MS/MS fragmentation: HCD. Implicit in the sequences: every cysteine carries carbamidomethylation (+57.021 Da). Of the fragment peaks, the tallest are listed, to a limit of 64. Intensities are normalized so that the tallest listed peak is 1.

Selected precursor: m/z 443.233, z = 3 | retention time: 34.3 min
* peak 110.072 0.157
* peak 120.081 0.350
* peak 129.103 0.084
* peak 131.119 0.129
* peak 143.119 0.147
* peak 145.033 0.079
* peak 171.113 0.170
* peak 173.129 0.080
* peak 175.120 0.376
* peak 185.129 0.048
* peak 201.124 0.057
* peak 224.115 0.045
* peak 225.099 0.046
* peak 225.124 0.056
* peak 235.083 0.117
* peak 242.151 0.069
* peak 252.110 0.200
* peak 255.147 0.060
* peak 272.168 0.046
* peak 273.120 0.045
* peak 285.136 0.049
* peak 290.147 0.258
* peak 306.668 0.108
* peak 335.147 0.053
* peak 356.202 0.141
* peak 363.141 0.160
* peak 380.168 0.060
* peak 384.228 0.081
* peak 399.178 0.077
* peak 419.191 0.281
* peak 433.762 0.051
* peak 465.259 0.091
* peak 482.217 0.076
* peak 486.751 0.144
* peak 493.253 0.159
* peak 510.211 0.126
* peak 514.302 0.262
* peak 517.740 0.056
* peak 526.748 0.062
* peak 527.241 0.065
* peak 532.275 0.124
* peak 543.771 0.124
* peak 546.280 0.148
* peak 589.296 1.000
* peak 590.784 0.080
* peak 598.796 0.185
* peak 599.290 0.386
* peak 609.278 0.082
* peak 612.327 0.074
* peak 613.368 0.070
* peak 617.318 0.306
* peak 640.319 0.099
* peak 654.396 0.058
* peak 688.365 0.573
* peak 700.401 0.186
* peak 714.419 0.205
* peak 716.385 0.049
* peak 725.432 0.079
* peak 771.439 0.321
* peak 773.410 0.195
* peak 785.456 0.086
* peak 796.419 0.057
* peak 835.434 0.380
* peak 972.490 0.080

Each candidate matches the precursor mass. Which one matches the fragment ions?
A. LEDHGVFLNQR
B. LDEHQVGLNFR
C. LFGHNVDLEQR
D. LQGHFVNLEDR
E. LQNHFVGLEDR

It's E: LQNHFVGLEDR. Tally of matched b and y ions: 1 for A, 1 for B, 1 for C, 7 for D and 14 for E.

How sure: 0.99
What each peak is: [(589.296, "y5"), (688.365, "y6"), (599.290, "y10-NH3^2"), (835.434, "y7"), (175.120, "y1"), (120.081, "F immonium"), (419.191, "y3"), (290.147, "y2"), (252.110, "internal NH"), (598.796, "y10-H2O^2"), (171.113, "internal GL"), (493.253, "b4"), (110.072, "H immonium"), (143.119, "internal GL-CO"), (486.751, "y8^2"), (543.771, "y9^2"), (532.275, "y4"), (640.319, "b5"), (465.259, "a4"), (972.490, "y8"), (399.178, "internal NHF"), (612.327, "a5"), (242.151, "b2"), (527.241, "internal QNHF"), (380.168, "internal QNH"), (796.419, "b7"), (225.124, "b2-NH3"), (285.136, "internal HF"), (224.115, "internal NH-CO"), (273.120, "y2-NH3")]